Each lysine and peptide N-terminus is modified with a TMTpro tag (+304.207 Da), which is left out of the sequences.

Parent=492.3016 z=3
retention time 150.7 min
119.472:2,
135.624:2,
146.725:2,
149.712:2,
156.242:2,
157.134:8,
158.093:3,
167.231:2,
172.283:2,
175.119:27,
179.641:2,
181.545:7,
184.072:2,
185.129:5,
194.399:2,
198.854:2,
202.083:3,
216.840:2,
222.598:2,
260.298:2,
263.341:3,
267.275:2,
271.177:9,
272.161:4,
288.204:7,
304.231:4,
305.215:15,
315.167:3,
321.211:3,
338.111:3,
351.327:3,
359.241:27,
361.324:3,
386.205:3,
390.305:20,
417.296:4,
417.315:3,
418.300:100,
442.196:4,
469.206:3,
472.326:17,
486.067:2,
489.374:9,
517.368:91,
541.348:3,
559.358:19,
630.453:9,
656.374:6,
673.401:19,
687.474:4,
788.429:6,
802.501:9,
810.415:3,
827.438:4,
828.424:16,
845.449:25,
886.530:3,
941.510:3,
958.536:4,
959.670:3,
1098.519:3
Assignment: LVLGDNSLAIR - 99%
Theoretical neutral mass: 1473.8840 Da
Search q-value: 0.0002
Taxon: Mus musculus
Measured neutral mass: 1473.883 Da
Residues whose order the peaks leave open: none
Peaks accounted for: 418.300 is b1, 517.368 is b2, 359.241 is y3, 175.119 is y1, 845.449 is y8, 390.305 is a1, 559.358 is y5, 673.401 is y6, 472.326 is y4, 828.424 is y8-NH3, 305.215 is tag ion, 802.501 is b5, 489.374 is a2, 271.177 is y2-NH3, 630.453 is b3, 157.134 is int. LA-CO, 288.204 is y2, 656.374 is y6-NH3, 788.429 is y7, 185.129 is int. LA, 827.438 is y8-H2O, 272.161 is int. SLA, 687.474 is b4, 958.536 is y9, 202.083 is int. NS, 315.167 is int. NSL, 541.348 is y5-H2O, 386.205 is y7-NH3^2, 158.093 is y1-NH3, 941.510 is y9-NH3, 184.072 is int. NS-H2O

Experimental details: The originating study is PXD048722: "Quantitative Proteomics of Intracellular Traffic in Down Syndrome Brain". Origin (species): Mus musculus. Recorded for this sample: strain: Ts65Dn x B6C3F1 offspring; material: cerebral cortex synaptic fraction; extract: Triton-insoluble synaptic fraction. Cleaved with trypsin. The mass spectrometer used for acquisition was Orbitrap Fusion.